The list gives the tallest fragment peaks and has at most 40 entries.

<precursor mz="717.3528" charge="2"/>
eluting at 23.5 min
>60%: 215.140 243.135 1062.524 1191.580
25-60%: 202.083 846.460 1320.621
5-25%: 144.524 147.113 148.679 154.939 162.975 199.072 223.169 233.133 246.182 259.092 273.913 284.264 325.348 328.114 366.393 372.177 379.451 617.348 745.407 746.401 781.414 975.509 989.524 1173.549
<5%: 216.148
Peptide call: LEESETQEEIVK (high)
Formula: C60H100N14O26 | Monoisotopic mass: 1432.6933 Da | Error: -1.6 ppm | Share of listed intensity explained: 71% | Observed mass: 1432.691 Da
Ion assignments: 147.11 y1; 246.18 y2; 617.35 y5; 745.41 y6; 846.46 y7; 975.51 y8; 1062.52 y9; 1191.58 y10; 1320.62 y11; 243.14 b2; 372.18 b3; 215.14 a2; 259.09 internal EE

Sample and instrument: The sample was obtained from Arabidopsis thaliana. Enzyme: trypsin.